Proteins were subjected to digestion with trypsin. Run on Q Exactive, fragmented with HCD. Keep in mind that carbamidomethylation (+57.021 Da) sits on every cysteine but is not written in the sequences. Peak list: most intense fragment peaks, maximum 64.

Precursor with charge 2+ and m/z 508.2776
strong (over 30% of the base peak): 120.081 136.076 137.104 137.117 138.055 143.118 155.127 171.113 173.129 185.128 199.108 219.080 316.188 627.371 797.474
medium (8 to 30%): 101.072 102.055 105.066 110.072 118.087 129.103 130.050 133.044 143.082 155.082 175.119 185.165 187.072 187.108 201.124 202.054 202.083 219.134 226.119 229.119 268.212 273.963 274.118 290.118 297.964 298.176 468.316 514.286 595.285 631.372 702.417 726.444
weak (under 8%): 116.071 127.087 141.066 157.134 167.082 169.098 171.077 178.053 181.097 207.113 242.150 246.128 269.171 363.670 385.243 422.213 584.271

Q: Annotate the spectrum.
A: y1 at 185.128; y3 at 385.243; y4 at 514.286; y5 at 627.371; y6 at 726.444; y7 at 797.474; b2 at 219.080; b3 at 290.118; b2-CH4SO at 155.082; b3-CH4SO at 226.119; Imm-E at 102.055

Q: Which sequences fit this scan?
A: AM[Oxidation]AVLESLR[Label:13C(6)15N(4)]
Confidence: firm

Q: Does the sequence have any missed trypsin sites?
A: No.

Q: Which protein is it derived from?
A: Glutamine--tRNA ligase (QARS1, P47897, Homo sapiens), residues 568 to 576.